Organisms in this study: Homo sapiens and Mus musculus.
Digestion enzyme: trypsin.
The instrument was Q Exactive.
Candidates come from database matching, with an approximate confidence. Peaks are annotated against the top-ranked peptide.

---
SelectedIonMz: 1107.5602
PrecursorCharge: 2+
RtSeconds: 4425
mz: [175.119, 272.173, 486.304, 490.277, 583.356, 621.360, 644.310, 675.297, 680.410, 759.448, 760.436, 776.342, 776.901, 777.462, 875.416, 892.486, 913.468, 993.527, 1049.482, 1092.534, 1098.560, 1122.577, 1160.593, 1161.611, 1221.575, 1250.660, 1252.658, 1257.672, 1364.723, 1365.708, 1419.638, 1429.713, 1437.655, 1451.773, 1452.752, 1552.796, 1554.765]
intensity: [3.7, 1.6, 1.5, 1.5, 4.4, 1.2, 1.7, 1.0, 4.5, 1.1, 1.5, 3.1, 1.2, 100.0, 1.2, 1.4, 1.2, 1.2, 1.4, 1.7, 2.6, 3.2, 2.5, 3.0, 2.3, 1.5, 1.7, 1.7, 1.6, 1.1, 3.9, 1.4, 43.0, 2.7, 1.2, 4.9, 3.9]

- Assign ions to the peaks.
  175.119	y1 +R
486.304	y4 +PLT
583.356	y5 +P
680.410	y6 +P
777.462	y7 +P
892.486	y8 +D
993.527	y9 +T
1122.577	y10 +E
1250.660	y11 +K
1364.723	y12 +N
1552.796	y14 +TS
776.901	y14^2+
913.468	y17^2+ +SSV
1092.534	b11
1221.575	b12 +E
1437.655	b14 +TD
759.448	y7-H2O
760.436	y7-NH3
644.310	b7-H2O
1419.638	b14-H2O
1098.560	p-H2O^2+

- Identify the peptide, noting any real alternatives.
  IGSMSSVTSNKETDPPPPLTR
Reliability: near certain
Other candidates: nothing close

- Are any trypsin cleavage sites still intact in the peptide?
  The sequence shows 1: after K11.

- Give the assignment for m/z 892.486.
  The peak at m/z 892.486 is y8: the last 8 residues (DPPPPLTR), charge 1+.

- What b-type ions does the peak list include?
  b11, b12 and b14.

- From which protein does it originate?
  Protein ITPRID2 (ITPRID2, P28290, Homo sapiens), residues 268 to 288.